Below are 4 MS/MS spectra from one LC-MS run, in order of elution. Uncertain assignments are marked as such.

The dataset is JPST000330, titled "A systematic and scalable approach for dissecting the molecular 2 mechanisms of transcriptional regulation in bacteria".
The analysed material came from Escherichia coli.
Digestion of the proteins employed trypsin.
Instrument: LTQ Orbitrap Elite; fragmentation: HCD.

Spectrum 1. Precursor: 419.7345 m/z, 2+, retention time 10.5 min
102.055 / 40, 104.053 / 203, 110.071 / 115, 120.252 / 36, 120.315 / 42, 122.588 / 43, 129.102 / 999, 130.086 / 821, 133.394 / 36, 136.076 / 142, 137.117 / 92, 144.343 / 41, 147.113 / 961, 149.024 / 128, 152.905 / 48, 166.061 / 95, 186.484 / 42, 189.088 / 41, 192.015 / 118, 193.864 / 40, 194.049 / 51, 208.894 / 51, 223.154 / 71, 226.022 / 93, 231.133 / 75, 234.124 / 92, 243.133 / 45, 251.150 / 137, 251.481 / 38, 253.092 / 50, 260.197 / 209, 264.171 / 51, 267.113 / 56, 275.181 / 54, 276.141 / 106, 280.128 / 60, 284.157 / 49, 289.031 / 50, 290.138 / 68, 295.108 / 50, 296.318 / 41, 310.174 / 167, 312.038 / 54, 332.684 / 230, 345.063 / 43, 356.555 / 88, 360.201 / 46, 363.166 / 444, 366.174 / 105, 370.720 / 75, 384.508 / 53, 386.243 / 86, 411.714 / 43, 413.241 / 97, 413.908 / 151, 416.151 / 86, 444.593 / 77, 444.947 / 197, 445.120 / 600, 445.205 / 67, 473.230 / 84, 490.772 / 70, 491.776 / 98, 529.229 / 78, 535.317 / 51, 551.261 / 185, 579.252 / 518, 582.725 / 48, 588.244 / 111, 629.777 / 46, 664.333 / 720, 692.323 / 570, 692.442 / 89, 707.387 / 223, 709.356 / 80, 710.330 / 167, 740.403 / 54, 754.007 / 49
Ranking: unassigned
Neutral mass: 837.454 Da

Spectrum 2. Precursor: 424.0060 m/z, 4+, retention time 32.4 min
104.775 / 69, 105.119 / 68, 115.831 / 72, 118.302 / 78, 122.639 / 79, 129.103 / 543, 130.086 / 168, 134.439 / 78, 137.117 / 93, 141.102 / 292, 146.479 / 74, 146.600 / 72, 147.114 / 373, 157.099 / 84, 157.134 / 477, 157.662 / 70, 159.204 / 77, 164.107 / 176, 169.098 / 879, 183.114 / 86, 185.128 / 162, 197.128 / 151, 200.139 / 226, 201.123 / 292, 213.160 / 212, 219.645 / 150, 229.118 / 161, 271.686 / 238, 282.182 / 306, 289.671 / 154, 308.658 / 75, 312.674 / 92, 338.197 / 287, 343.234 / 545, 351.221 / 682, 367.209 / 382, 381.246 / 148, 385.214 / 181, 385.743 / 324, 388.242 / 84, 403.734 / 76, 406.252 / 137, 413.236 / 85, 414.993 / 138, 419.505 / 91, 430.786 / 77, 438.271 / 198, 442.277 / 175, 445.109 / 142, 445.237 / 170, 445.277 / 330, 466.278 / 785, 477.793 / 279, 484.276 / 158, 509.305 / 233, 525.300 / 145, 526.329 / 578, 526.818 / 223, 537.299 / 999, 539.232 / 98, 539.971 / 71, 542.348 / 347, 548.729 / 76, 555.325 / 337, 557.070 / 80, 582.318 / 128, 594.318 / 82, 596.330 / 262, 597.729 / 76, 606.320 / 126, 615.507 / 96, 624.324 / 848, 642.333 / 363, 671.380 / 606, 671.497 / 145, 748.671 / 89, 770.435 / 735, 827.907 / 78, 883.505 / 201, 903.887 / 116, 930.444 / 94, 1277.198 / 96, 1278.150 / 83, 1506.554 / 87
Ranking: {"EVRVASPAIVEAKPVK": 0.99}
Intensity explained: 62%; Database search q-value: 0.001; From protein: Negative modulator of initiation of replication (seqA, P0AFY8); Neutral mass: 1691.995 Da; Residues whose order the peaks leave open: E1-V2, V10-E11, A12-K13, P14-V15
Identified fragments: y1-H2O = 129.103, y1-NH3 = 130.086, internal PA-CO = 141.102, y1 = 147.114, internal AI-CO = 157.134, internal PA = 169.098, internal AI = 185.128, internal PV = 197.128, internal AK = 200.139, a2 = 201.123, internal IV = 213.160, b2 = 229.118, y5²⁺ = 271.686, internal PAI = 282.182, b6-H2O²⁺ = 312.674, y3 = 343.234, y10³⁺ = 351.221, b3-H2O = 367.209, internal PAIV = 381.246, b3 = 385.214, y7²⁺ = 385.743, internal AIVE = 413.236, parent-H2O⁴⁺ = 419.505, y8²⁺ = 442.277, b4-H2O = 466.278, y9²⁺ = 477.793, b4 = 484.276, y10²⁺ = 526.329, b5-H2O = 537.299, y5 = 542.348, b5 = 555.325, b6-H2O = 624.324, b6 = 642.333

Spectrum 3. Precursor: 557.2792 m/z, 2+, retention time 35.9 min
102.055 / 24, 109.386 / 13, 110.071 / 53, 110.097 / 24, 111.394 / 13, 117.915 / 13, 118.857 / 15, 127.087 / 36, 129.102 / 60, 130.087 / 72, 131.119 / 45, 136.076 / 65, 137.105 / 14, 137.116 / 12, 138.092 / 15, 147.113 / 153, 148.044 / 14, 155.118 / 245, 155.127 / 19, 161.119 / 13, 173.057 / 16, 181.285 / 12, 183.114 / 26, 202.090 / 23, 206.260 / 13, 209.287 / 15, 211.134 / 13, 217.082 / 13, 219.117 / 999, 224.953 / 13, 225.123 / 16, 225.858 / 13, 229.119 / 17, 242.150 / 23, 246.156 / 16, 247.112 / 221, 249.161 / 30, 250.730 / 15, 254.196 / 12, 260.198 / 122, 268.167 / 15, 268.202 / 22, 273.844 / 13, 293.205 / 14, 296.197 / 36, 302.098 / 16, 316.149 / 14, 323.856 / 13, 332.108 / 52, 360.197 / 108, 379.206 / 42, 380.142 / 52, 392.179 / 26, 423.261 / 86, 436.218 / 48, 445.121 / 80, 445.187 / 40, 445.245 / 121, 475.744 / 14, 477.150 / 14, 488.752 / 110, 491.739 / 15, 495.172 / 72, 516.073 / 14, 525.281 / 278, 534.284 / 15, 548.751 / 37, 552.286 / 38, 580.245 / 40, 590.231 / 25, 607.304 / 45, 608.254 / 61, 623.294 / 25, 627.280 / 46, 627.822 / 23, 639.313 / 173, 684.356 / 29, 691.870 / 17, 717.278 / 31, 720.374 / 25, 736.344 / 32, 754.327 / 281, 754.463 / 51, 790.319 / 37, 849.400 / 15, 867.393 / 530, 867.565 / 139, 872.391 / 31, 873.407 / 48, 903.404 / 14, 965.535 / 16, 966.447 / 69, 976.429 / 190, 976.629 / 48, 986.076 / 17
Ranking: {"FVLM[Oxidation]HHADK": 0.90}
Intensity explained: 29%; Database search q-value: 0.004; From protein: Ferredoxin YfhL (yfhL, P52102); Neutral mass: 1112.544 Da; Residues whose order the peaks leave open: H5-D8
Identified fragments: imm H = 110.071, y1-H2O = 129.102, y1-NH3 = 130.087, y1 = 147.113, y3-NH3 = 316.149, internal VLM[Oxidation] = 360.197, parent-CH4SO²⁺ = 525.281, parent-NH3²⁺ = 548.751, y5 = 607.304, y6-H2O = 736.344, y6 = 754.327, y7-H2O = 849.400, y7 = 867.393, y8 = 966.447

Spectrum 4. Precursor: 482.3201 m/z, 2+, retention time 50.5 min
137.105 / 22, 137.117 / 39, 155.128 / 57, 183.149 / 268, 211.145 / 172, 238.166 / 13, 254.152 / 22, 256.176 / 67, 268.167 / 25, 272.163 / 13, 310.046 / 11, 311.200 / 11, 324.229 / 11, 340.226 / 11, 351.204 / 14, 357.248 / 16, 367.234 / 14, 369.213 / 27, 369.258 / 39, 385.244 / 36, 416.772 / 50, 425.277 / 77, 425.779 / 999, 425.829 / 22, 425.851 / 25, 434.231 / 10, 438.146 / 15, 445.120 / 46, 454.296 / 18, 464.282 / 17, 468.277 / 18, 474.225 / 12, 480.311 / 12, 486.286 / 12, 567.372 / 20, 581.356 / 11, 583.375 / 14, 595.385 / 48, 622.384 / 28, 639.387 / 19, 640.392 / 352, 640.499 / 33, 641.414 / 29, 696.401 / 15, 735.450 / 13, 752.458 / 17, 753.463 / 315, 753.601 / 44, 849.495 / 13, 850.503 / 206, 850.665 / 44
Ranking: {"LILRHRR": 0.45}
Neutral mass: 962.626 Da
Identified fragments: y6²⁺ = 425.779, y3 = 468.277